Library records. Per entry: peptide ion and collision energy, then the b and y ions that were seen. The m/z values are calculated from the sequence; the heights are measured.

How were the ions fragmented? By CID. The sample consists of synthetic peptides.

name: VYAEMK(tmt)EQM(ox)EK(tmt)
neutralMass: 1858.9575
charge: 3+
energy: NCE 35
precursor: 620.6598
mzs: [263.139,326.681,334.176,376.276,390.710,455.231,463.219,476.262,505.318,540.784,594.259,604.813,633.860,652.354,678.331,699.380,742.852,763.902,780.412,799.420,880.952,909.455,951.517,1080.560,1208.618]
intensities: [16,8,11,48,13,8,18,19,77,16,23,61,26,66,39,65,15,35,19,100,6,19,8,8,2]
ion: ["b(2)","y(3)^2+","b(3)","y(1)","y(4)^2+","y(5)^2+","b(4)","b(6)^2+","y(2)","b(7)^2+","b(5)","b(8)^2+","y(6)^2+","y(3)","b(9)^2+","y(7)^2+","b(10)^2+","y(8)^2+","y(4)","y(9)^2+","y(10)^2+","y(5)","b(6)","b(7)","b(8)"]

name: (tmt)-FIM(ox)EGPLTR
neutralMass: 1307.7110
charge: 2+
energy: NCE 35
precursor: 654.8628
mzs: [276.167,377.239,466.747,486.303,490.323,543.325,637.358,672.367,766.401,819.403,823.422,920.475,932.487,1033.559,1134.607]
intensities: [1,18,2,4,15,100,50,4,54,9,11,1,12,9,7]
ion: ["y(2)","b(1)","y(8)^2+","y(4)","b(2)","y(5)","b(3)","y(6)","b(4)","y(7)","b(5)","b(6)","y(8)","b(7)","b(8)"]

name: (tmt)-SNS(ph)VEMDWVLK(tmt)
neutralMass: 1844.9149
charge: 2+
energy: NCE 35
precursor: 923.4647
mzs: [317.202,376.276,431.245,445.271,489.360,510.791,575.312,588.428,598.244,697.312,708.346,765.367,774.508,826.355,889.534,957.395,1020.575,1072.422,1149.618,1248.686,1258.501,1357.570,1415.684,1470.654,1529.727]
intensities: [4,45,11,1,24,1,2,18,7,2,3,14,100,33,21,7,21,49,27,39,9,11,4,16,4]
ion: ["b(1)","y(1)","b(2)","y(5)^2+","y(2)","y(6)^2+","y(7)^2+","y(3)","b(3)","b(4)","y(9)^2+","y(10)^2+","y(4)","b(5)","y(5)","b(6)","y(6)","b(7)","y(7)","y(8)","b(8)","b(9)","y(9)","b(10)","y(10)"]

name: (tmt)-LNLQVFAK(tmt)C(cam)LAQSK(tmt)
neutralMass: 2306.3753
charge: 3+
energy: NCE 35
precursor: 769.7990
mzs: [343.254,376.276,457.297,463.308,570.381,591.366,646.892,662.403,682.410,686.939,698.440,755.944,775.488,797.508,805.479,823.497,859.015,869.508,923.045,926.050,935.518,944.577,966.561,983.071,1015.614,1292.776,1363.813,1372.872,1510.882,1609.950,1717.024]
intensities: [22,22,31,33,22,38,31,53,35,70,47,47,12,34,37,57,71,48,38,33,36,21,25,100,14,6,7,2,4,2,1]
ion: ["b(1)","y(1)","b(2)","y(2)","b(3)","y(3)","y(7)^2+","y(4)","y(8)^2+","b(8)^2+","b(4)","y(9)^2+","y(5)","b(5)","y(10)^2+","b(10)^2+","b(11)^2+","y(11)^2+","b(12)^2+","y(12)^2+","y(6)","b(6)","b(13)^2+","y(13)^2+","b(7)","y(7)","y(8)","b(8)","y(9)","y(10)","b(11)"]

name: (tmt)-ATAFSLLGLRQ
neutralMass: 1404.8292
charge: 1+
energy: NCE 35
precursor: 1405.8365
mzs: [402.255,473.292,586.367,620.361,699.451,707.393,786.483,820.477,933.561,990.582,1004.589,1103.666,1105.636,1259.767]
intensities: [3,14,2,20,3,40,3,44,56,54,7,33,4,100]
ion: ["b(2)","b(3)","y(5)","b(4)","y(6)","b(5)","y(7)","b(6)","b(7)","b(8)","y(9)","b(9)","y(10)","b(10)"]

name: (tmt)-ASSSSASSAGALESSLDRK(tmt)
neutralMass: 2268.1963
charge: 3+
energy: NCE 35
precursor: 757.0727
mzs: [266.692,301.207,324.206,376.276,388.239,424.264,467.780,475.271,532.377,562.303,588.843,624.361,647.404,649.335,652.872,688.391,720.373,731.907,760.488,775.423,807.405,810.941,847.520,854.457,894.437,897.973,934.552,941.489,947.471,965.474,985.005,1022.495,1063.594,1093.532,1176.679,1206.616,1247.716,1304.737,1335.659,1375.774,1422.691,1549.838,1620.875,1737.834]
intensities: [92,21,5,49,10,8,74,21,41,18,15,15,13,26,31,21,87,23,3,26,23,18,21,26,21,31,36,41,46,21,100,21,28,33,15,15,5,8,31,8,3,5,3,51]
ion: ["y(2)^2+","b(1)","y(3)^2+","y(1)","b(2)","y(5)^2+","y(6)^2+","b(3)","y(2)","b(4)","y(8)^2+","y(9)^2+","y(3)","b(5)","y(10)^2+","y(11)^2+","b(6)","y(12)^2+","y(4)","y(13)^2+","b(7)","y(14)^2+","y(5)","y(15)^2+","b(8)","y(16)^2+","y(6)","y(17)^2+","b(18)^2+","b(9)","y(18)^2+","b(10)","y(7)","b(11)","y(8)","b(12)","y(9)","y(10)","b(13)","y(11)","b(14)","y(13)","y(14)","b(17)"]

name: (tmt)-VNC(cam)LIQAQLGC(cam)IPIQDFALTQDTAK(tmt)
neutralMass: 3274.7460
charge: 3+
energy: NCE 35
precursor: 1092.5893
mzs: [376.276,443.282,446.750,447.313,503.293,548.361,603.312,612.345,663.387,669.859,716.396,733.888,790.430,791.446,829.480,838.956,892.494,895.498,957.539,975.514,1004.025,1005.578,1028.576,1060.567,1076.615,1124.596,1156.635,1160.114,1223.683,1269.719,1280.686,1326.740,1338.710,1417.243,1466.769,1474.265,1486.771,1599.855,1676.906,1696.908,1789.990,1809.992]
intensities: [21,1,1,11,1,10,7,1,29,1,18,4,3,27,44,43,56,13,22,8,16,30,53,100,10,8,19,5,15,30,2,9,12,2,6,1,13,60,35,1,2,5]
ion: ["y(1)","b(2)","y(6)^2+","y(2)","y(7)^2+","y(3)","b(3)","y(9)^2+","y(4)","y(10)^2+","b(4)","y(11)^2+","y(12)^2+","y(5)","b(5)","y(13)^2+","y(6)","y(14)^2+","b(6)","y(15)^2+","y(16)^2+","y(7)","b(7)","y(17)^2+","y(8)","y(18)^2+","b(8)","y(19)^2+","y(9)","b(9)","y(21)^2+","b(10)","y(10)","y(23)^2+","y(11)","y(24)^2+","b(11)","b(12)","y(13)","b(13)","y(14)","b(14)"]

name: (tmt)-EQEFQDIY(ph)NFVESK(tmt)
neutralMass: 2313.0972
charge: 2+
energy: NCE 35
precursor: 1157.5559
mzs: [359.213,376.276,463.308,487.271,592.350,598.284,616.314,654.826,691.419,712.339,763.382,776.368,838.487,891.441,914.424,952.530,978.453,1006.468,1119.552,1195.560,1308.644,1362.582,1423.671,1476.625,1551.729,1623.693,1698.798,1722.761,1827.840,1851.804,1938.836]
intensities: [10,45,35,14,30,5,29,4,16,3,21,1,16,49,12,40,15,100,65,36,46,16,26,20,6,14,18,23,3,16,18]
ion: ["b(1)","y(1)","y(2)","b(2)","y(3)","y(7)^2+","b(3)","y(8)^2+","y(4)","y(9)^2+","b(4)","y(10)^2+","y(5)","b(5)","y(12)^2+","y(6)","y(13)^2+","b(6)","b(7)","y(7)","y(8)","b(8)","y(9)","b(9)","y(10)","b(10)","y(11)","b(11)","y(12)","b(12)","b(13)"]

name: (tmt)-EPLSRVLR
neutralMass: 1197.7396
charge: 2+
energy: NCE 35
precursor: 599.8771
mzs: [175.119,272.190,288.203,315.706,359.213,387.271,406.745,420.774,456.266,512.821,543.373,569.350,630.405,656.382,812.483,840.541,911.551,1024.635]
intensities: [4,1,2,1,47,4,7,38,6,16,5,100,2,3,4,43,2,20]
ion: ["y(1)","y(4)^2+","y(2)","y(5)^2+","b(1)","y(3)","b(5)^2+","y(7)^2+","b(2)","b(7)^2+","y(4)","b(3)","y(5)","b(4)","b(5)","y(7)","b(6)","b(7)"]

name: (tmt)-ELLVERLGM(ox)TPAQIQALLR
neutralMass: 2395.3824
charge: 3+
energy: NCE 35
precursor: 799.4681
mzs: [778.439,813.492,842.469,963.040,998.559,1009.615,1019.596,1055.101,1111.643]
intensities: [100,1,2,2,2,3,1,1,1]
ion: ["b(12)^2+","b(5)","b(13)^2+","b(15)^2+","b(16)^2+","y(9)","y(18)^2+","b(17)^2+","b(18)^2+"]

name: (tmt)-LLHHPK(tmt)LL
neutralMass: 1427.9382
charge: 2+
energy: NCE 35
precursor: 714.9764
mzs: [343.254,418.781,456.338,487.311,543.853,592.887,593.397,602.444,649.429,699.497,730.456,836.556,973.614,1086.698]
intensities: [18,2,28,1,3,16,50,9,41,100,38,31,23,11]
ion: ["b(1)","y(5)^2+","b(2)","y(6)^2+","y(7)^2+","b(6)^2+","b(3)","y(3)","b(7)^2+","y(4)","b(4)","y(5)","y(6)","y(7)"]

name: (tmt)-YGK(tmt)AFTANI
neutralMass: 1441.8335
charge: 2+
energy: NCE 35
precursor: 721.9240
mzs: [393.234,439.779,513.313,563.837,565.298,599.355,656.377,807.513,878.550,1025.618,1050.615,1126.666,1197.703]
intensities: [3,5,15,26,4,29,100,2,2,3,6,1,2]
ion: ["b(1)","b(4)^2+","b(5)^2+","b(6)^2+","y(5)","b(7)^2+","b(8)^2+","b(3)","b(4)","b(5)","y(8)","b(6)","b(7)"]

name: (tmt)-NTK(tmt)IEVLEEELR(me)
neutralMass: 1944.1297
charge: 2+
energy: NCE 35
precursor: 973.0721
mzs: [302.219,344.213,431.261,445.261,515.774,560.304,572.361,628.903,689.346,693.424,750.945,757.945,801.469,802.430,822.466,879.008,901.499,915.603,1030.542,1044.645,1143.626,1256.798,1385.840,1500.883,1514.883,1601.931,1643.926,1757.010]
intensities: [24,5,10,5,2,21,16,14,8,16,10,43,27,42,100,50,33,21,15,41,43,20,32,5,17,7,37,11]
ion: ["y(2)","b(1)","y(3)","b(2)","y(8)^2+","y(4)","b(6)^2+","b(7)^2+","y(5)","b(8)^2+","y(10)^2+","b(9)^2+","y(11)^2+","y(6)","b(10)^2+","b(11)^2+","y(7)","b(4)","y(8)","b(5)","y(9)","b(7)","b(8)","y(10)","b(9)","y(11)","b(10)","b(11)"]

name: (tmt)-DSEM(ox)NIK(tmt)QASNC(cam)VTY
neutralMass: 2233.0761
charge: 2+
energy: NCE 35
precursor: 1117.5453
mzs: [345.197,432.229,542.228,561.272,646.850,656.271,708.307,710.879,743.303,746.398,789.914,822.350,837.413,846.935,926.950,935.434,942.399,976.484,1027.008,1292.692,1299.656,1412.740,1420.751,1491.788,1526.783,1578.820,1673.819,1692.863,1802.861,1889.893]
intensities: [20,4,1,21,6,1,6,17,3,25,13,14,1,34,100,35,8,85,99,21,46,10,14,13,11,6,7,4,1,14]
ion: ["b(1)","b(2)","y(4)","b(3)","b(7)^2+","y(5)","b(4)","b(8)^2+","y(6)","b(9)^2+","b(10)^2+","b(5)","y(12)^2+","b(11)^2+","b(12)^2+","b(6)","y(8)","b(13)^2+","b(14)^2+","b(7)","y(9)","y(10)","b(8)","b(9)","y(11)","b(10)","y(12)","b(11)","y(13)","y(14)"]